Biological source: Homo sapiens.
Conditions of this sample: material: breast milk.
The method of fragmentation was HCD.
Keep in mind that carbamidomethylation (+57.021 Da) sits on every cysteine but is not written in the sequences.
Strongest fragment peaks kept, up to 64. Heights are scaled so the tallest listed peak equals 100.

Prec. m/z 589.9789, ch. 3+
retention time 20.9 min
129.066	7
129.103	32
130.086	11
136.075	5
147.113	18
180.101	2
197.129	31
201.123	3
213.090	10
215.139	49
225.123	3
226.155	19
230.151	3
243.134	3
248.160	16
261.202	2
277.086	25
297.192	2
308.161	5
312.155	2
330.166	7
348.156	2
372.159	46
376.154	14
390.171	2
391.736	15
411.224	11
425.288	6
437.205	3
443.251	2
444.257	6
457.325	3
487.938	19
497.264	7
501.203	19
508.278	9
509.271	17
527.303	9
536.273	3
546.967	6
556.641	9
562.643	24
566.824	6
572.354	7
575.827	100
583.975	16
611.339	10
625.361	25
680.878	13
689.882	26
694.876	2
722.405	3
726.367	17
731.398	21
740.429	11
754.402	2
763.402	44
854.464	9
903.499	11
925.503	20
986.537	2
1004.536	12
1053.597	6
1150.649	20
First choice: EIM[+15.9949]EVPKAKDTVYTK
ID confidence: 99%
Elemental formula: C78H130N18O26S; Explained intensity: 79%; Cleavages seen: 13 of 14; Protein match: Beta-casein (CSN2, P05814); Taxon: Homo sapiens; Measured neutral mass: 1766.915 Da
Fragment ions: y10++ at 575.827, a2 at 215.139, b3-H2O at 372.159, y13++ at 763.402, y1-H2O at 129.103, VP internal at 197.129, y12++ at 689.882, M[+15.9949]E internal at 277.086, y11++ at 625.361, y13-CH4SO++ at 731.398, y10 at 1150.649, y8 at 925.503, b4-H2O at 501.203, PK internal at 226.155, y1 at 147.113, y13+++ at 509.271, y6 at 726.367, y2 at 248.160, parent-H2O+++ at 583.975, M[+15.9949]EV internal at 376.154, y12-H2O++ at 680.878, y3 at 411.224, y1-NH3 at 130.086, y5 at 611.339, y7 at 854.464, y9++ at 527.303, PKAK internal at 425.288, y9 at 1053.597, y14+++ at 546.967, y10-H2O++ at 566.824, imm Y at 136.075, b2 at 243.134, b2-H2O at 225.123, TV internal at 201.123, y2-H2O at 230.151, b3 at 390.171, y13-H2O++ at 754.402, PKA internal at 297.192